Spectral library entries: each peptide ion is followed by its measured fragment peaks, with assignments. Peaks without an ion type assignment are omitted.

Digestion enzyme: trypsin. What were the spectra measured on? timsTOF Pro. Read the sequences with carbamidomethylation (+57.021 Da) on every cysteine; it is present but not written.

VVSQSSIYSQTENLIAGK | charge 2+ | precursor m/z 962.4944
peak 275.168 / 4126 <y3>;
peak 388.252 / 2330 <y4>;
peak 402.191 / 1835 <internal-VSQS>;
peak 414.234 / 1844 <b4>;
peak 501.261 / 5959 <b5>;
peak 570.279 / 3425 <b6-18>;
peak 588.292 / 4066 <b6>;
peak 615.379 / 5038 <y6>;
peak 673.383 / 2164 <a7>;
peak 683.365 / 8240 <b7-18>;
peak 701.375 / 7805 <b7>;
peak 744.415 / 3193 <y7>;
peak 845.462 / 4913 <y8>;
peak 846.419 / 2708 <b8-18>;
peak 863.426 / 9999 <y16^2>;
peak 973.521 / 5494 <y9>;
peak 1060.559 / 8854 <y10>;
peak 1223.610 / 7823 <y11>
Chance of being right: 99%

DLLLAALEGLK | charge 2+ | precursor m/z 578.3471
peak 201.119 / 522 <a2>;
peak 229.114 / 281 <b2>;
peak 242.184 / 462 <y2-18>;
peak 298.210 / 340 <internal-LLA>;
peak 446.259 / 292 <y4>;
peak 455.281 / 1059 <b4>;
peak 559.332 / 2688 <y5>;
peak 630.373 / 1415 <y6>;
peak 701.410 / 9999 <y7>;
peak 814.493 / 7372 <y8>;
peak 927.576 / 4091 <y9>
Chance of being right: 99%